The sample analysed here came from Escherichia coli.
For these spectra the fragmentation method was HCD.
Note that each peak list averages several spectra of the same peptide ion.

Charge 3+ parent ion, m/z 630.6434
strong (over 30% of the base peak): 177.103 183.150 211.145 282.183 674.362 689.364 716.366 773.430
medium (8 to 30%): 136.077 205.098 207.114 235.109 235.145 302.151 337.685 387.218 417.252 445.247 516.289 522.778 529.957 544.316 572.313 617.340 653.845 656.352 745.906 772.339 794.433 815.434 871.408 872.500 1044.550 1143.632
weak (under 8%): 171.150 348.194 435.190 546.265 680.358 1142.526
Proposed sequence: GFPLAYVGDVVGTGSS(ph)RK, low; GFPLAYVGDVVGTGS(ph)SRK, low
Positional isomers that this scan does not fully resolve.
From protein: Aconitate hydratase B (acnB, P36683); Location: 230-247; Species: Escherichia coli
Peak labels (best match): y7+ 772.339, y8+ 871.408, y11+ 1142.526, b2+ 205.098, b3+ 302.151, y5-H3PO4+ 516.289, y6-H3PO4+ 617.340, y7-H3PO4+ 674.362, y7-H3PO4++ 337.685, y8-H3PO4+ 773.430, y8-H3PO4++ 387.218, y9-H3PO4+ 872.500, y11-H3PO4+ 1044.550, y11-H3PO4++ 522.778, y12-H3PO4++ 572.313, y13-H3PO4++ 653.845, y14-H3PO4++ 689.364, y15-H3PO4++ 745.906, y16-H3PO4++ 794.433, a2+ 177.103, internal PL-CO 183.150, internal AY-CO 207.114, internal PL 211.145, internal AY 235.109, internal PLA 282.183, internal LAY 348.194, internal YVGD 435.190, internal PLAY 445.247, internal PLAYV 544.316, imm(Y) 136.077